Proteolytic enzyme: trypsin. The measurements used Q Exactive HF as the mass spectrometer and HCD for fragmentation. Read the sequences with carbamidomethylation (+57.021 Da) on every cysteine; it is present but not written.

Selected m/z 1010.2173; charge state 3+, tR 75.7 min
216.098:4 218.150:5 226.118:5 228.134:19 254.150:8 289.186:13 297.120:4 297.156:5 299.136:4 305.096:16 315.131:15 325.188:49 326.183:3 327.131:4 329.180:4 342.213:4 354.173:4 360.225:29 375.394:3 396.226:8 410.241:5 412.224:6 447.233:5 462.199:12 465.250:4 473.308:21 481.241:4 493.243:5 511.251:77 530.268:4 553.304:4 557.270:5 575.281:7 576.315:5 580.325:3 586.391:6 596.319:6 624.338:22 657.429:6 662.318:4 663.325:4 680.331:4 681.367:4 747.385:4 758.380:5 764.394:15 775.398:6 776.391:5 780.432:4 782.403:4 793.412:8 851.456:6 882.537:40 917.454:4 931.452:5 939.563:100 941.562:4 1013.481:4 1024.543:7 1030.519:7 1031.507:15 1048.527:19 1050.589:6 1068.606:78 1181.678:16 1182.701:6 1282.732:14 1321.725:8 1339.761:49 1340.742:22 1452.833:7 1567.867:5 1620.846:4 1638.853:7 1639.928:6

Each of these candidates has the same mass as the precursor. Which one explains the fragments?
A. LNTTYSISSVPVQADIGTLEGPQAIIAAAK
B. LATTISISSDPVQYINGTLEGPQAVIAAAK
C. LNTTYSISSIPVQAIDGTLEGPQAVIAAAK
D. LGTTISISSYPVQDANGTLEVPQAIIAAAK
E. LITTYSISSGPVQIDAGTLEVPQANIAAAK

A; LNTTYSISSVPVQADIGTLEGPQAIIAAAK.

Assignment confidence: 99%
Peak labels: 939.56 y10; 1068.61 y11; 511.25 internal-PVQAD; 325.19 internal-PVQ; 1339.76 y14; 882.54 y9; 360.23 y4; 624.34 internal-PVQADI; 473.31 y5; 1048.53 b10-H2O; 228.13 b2; 1181.68 y12; 315.13 internal-QAD; 1282.73 y13; 289.19 y3; 396.23 internal-PVQA; 793.41 b7; 1452.83 y15; 575.28 b5-H2O; 657.43 y7; 412.22 b4-H2O; 586.39 y6; 775.40 b7-H2O; 1050.59 y11-H2O; 297.16 internal-PQA; 776.39 b7-NH3; 218.15 y2; 1567.87 y16; 226.12 internal-PQ; 410.24 internal-PQAI; 329.18 b3; 680.33 b6; 216.10 internal-NT; 662.32 b6-H2O; 342.21 y4-H2O